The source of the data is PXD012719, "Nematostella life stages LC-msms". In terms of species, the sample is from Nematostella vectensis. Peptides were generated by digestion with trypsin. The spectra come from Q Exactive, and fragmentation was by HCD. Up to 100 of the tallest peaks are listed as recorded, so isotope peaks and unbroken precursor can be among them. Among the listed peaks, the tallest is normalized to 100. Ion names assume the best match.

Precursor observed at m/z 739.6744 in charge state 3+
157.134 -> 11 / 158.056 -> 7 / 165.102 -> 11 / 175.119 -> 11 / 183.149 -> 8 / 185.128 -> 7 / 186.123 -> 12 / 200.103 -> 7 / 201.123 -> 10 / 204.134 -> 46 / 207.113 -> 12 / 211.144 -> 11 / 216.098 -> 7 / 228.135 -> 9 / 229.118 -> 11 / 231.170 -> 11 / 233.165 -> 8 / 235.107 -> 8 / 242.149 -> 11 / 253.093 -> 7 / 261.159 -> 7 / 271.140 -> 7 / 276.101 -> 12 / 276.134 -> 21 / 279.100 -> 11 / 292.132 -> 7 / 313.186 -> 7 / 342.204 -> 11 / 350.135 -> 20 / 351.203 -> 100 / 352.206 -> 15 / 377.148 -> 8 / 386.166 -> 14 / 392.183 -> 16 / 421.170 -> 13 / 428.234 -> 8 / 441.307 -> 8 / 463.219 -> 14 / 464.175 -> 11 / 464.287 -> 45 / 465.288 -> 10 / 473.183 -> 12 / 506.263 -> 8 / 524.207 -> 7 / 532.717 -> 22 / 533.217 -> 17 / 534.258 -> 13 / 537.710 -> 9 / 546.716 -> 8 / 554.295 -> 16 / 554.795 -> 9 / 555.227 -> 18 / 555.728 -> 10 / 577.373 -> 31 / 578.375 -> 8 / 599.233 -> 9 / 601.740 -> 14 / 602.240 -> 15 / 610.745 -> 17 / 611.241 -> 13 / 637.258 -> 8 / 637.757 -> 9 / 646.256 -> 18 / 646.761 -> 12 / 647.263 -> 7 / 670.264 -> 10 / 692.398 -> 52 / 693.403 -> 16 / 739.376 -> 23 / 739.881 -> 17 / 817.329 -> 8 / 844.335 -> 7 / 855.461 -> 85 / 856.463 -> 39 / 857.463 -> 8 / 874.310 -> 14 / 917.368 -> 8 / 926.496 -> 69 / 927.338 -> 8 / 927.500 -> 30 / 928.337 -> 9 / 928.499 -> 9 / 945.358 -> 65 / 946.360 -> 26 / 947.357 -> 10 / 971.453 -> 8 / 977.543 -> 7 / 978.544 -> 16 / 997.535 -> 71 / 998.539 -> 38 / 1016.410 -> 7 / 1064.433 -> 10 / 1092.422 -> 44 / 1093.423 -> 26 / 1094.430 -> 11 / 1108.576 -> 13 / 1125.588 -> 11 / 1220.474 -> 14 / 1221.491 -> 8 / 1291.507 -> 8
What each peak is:
- y3, 351.203
- y7, 855.461
- y9, 997.535
- y8, 926.496
- b9, 945.358
- y6, 692.398
- y2, 204.134
- y4, 464.287
- b10, 1092.422
- y7 M+1, 856.463
- y9 M+1, 998.539
- y5, 577.373
- y8 M+1, 927.500
- b10 M+1, 1093.423
- b9 M+1, 946.360
- internal FQ, 276.134
- internal AYD, 350.135
- b12(2+), 646.256
- b11(2+), 610.745
- internal YDI, 392.183
- y6 M+1, 693.403
- y10-H2O(2+), 554.295
- y3 M+1, 352.206
- b11-H2O(2+) M+1, 602.240
- b8, 874.310
- b11, 1220.474
- internal AYDI, 463.219
- b11-H2O(2+), 601.740
- y10-NH3, 1108.576
- internal AAYD, 421.170
- b11(2+) M+1, 611.241
- b12(2+) M+1, 646.761
- b3, 276.101
- internal AY-CO, 207.113
- b9(2+), 473.183
- y2-H2O, 186.123
- internal YD, 279.100
- internal DII, 342.204
- b9-H2O(2+), 464.175
- y10, 1125.588
- internal DI, 229.118
- b10 M+2, 1094.430
- y4 M+1, 465.288
- internal DI-CO, 201.123
- a10, 1064.433
- b9 M+2, 947.357
- b10-H2O(2+), 537.710
- b12-NH3(2+), 637.757
- y8 M+2, 928.499
- y10-H2O(2+) M+1, 554.795
- b9-NH3, 928.337
- b12-H2O(2+), 637.258
- b10(2+), 546.716
- internal AY, 235.107
- internal IF-CO, 233.165
- b12, 1291.507
- y5 M+1, 578.375
- b4, 377.148
- y17(2+), 971.453
- y7 M+2, 857.463
- b9-H2O, 927.338
- y7(2+), 428.234
- internal HD, 253.093
- internal QA, 200.103
- internal IF, 261.159
- internal TN, 216.098
- internal QAA, 271.140
- b12(2+) M+2, 647.263
First choice: SGMTNMHDAFQAAYDIIFGK
Certainty: secure
Could also be: none
Modifications: none
Matched intensity: 80%
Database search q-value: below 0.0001
From protein: Sushi, von Willebrand factor type A, EGF and pentraxin domain-containing protein 1 (NEMVEDRAFT_v1g79796, A7RFK1)
Residues: 88-107
Taxon: Nematostella vectensis